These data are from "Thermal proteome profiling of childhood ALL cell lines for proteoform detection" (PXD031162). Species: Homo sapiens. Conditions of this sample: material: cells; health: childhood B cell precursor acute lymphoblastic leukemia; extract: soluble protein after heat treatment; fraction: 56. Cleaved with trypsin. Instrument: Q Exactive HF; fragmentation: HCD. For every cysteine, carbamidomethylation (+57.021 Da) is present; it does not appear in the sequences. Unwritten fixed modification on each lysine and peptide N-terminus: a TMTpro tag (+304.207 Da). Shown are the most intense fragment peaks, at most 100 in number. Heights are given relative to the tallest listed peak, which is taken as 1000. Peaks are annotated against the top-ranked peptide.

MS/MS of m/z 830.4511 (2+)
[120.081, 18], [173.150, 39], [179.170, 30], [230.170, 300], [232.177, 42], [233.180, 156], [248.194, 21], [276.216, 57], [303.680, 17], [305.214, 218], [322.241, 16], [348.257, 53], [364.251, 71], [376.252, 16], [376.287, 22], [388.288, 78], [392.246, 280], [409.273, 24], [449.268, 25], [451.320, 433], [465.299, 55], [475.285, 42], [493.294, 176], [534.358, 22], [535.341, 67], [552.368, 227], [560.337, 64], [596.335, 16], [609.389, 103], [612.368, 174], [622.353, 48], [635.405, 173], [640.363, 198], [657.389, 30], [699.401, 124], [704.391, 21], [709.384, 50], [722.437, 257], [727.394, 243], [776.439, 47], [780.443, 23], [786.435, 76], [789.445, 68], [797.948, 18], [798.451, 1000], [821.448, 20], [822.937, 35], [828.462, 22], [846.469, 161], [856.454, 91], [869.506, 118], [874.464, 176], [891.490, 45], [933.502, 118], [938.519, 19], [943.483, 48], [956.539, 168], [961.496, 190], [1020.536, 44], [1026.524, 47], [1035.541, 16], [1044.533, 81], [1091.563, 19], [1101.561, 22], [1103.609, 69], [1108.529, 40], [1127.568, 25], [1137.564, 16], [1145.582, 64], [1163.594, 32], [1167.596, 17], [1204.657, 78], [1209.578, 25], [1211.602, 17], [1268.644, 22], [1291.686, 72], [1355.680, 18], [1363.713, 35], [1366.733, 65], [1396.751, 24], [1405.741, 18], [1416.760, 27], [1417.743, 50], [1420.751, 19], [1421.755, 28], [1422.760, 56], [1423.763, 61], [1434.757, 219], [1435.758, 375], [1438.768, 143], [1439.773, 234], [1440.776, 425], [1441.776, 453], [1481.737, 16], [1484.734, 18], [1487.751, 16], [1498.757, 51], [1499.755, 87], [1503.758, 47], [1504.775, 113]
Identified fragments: {"prec-CH4SO^2+": 798.451, "y1": 451.320, "b1": 392.246, "y4-CH4SO": 722.437, "b4": 727.394, "y2": 552.368, "whole tag": 305.214, "b3": 640.363, "b6": 961.496, "b2": 493.294, "b5": 874.464, "a3": 612.368, "y3-CH4SO": 635.405, "y6-CH4SO": 956.539, "a5": 846.469, "y3": 699.401, "y5": 933.502, "y5-CH4SO": 869.506, "b5-H2O": 856.454, "b7-CH4SO": 1044.533, "y8-CH4SO": 1204.657, "y4": 786.435, "a1": 364.251, "y7-CH4SO": 1103.609, "y2-NH3": 535.341, "b8-CH4SO": 1145.582, "a2": 465.299, "b4-H2O": 709.384, "b3-H2O": 622.353, "b6-H2O": 943.483, "y6": 1020.536, "b2-H2O": 475.285, "b7": 1108.529, "b8": 1209.578, "y8": 1268.644, "y2-H2O": 534.358, "prec-H2O^2+": 821.448, "F immonium": 120.081, "y7": 1167.596}
Hits:
  STFSFSM[Oxidation]TK (99%)
Mods: oxidation on M7; Formula: C62[13C]14H120N12[15N]4O22S; Calculated mass: 1658.8835 Da; Error: +2.5 ppm; Explained intensity: 56%; Backbone bonds with an ion: 8 of 8; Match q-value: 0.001; Source protein: Nuclear pore complex protein Nup153 (NUP153, P49790)